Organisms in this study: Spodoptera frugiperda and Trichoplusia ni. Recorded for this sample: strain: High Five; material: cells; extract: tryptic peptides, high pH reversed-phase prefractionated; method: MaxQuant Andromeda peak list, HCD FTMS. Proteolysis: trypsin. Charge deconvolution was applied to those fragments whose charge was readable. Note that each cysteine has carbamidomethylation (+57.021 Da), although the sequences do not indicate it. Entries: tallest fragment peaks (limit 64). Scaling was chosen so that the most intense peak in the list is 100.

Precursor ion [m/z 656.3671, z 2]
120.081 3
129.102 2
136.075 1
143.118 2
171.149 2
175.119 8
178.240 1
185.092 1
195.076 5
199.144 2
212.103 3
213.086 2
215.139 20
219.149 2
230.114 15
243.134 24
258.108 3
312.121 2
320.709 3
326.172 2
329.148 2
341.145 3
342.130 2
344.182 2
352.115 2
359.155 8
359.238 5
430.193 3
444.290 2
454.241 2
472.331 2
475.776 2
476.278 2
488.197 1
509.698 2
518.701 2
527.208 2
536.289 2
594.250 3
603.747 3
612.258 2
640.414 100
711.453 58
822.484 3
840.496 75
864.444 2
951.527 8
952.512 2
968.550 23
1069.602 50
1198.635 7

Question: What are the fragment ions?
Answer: 175.119: y1 +R; 359.238: y3 +AL; 472.331: y4 +L; 640.414: y6 +PA; 320.709: y6++; 711.453: y7 +A; 840.496: y8 +E; 968.550: y9 +Q; 1069.602: y10 +T; 1198.635: y11 +E; 243.134: b2 +IE; 344.182: b3 +T; 822.484: y8-H2O; 951.527: y9-NH3; 475.776: y9-H2O++; 326.172: b3-H2O; 215.139: a2; 212.103: internal TQ-H2O; 230.114: internal TQ; 258.108: internal QE; 329.148: internal QEA; 341.145: internal ETQ-H2O; 359.155: internal ETQ; 430.193: internal TQEA; 488.197: internal ETQE

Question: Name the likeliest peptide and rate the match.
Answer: IETQEAPALALR
How sure: 0.99

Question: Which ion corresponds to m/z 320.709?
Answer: The peak at m/z 320.709 is y6++: the last 6 residues (PALALR), charge 2+.

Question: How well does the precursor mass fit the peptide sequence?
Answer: Theoretical m/z 656.3670; mass error +0.2 ppm.

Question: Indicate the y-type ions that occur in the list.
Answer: y1, y3, y4, y6, y7, y8, y9, y10 and y11.